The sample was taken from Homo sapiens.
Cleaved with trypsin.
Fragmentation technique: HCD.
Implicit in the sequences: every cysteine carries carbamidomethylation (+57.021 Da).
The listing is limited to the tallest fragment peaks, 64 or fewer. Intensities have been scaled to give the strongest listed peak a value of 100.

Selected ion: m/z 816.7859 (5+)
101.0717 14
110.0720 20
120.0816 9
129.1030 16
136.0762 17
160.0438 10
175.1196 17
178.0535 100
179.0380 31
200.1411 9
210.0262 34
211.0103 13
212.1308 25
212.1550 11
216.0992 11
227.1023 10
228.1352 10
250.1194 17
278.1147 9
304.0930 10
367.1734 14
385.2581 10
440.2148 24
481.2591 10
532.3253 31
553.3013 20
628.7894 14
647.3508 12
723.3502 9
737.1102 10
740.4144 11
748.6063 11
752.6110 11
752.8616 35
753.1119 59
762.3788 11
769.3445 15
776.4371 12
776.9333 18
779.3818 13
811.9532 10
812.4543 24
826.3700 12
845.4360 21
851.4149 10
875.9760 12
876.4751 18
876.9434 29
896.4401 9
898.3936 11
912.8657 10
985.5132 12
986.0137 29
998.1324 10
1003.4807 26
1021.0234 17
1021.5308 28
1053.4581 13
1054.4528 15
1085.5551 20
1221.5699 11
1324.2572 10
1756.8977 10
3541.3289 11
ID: TQHSSLDQSSPPQSGVSTSYNHPVLGM(+15.99)YDAKDDFPLR selected as M+2 (likely); TQHSSLDQ(+0.98)SSPPQSGVSTSYNHPVLGM(+15.99)YDAKDDFPLR selected as M+1 (long shot)
Either deamidation, or the instrument picked a heavier isotope.
Organism: Homo sapiens
Labelled peaks, taking the likeliest candidate: 101.0717 is Q immonium | 110.0720 is H immonium | 120.0816 is F immonium | 136.0762 is Y immonium | 175.1196 is y1 | 367.1734 is b3 | 385.2581 is y3 | 481.2591 is y8(2+) | 532.3253 is y4 | 647.3508 is y5 | 762.3788 is y6 | 769.3445 is b7 | 876.9434 is y15(2+) | 1053.4581 is b10-H2O | 1054.4528 is b10-NH3 | 1221.5699 is y21(2+)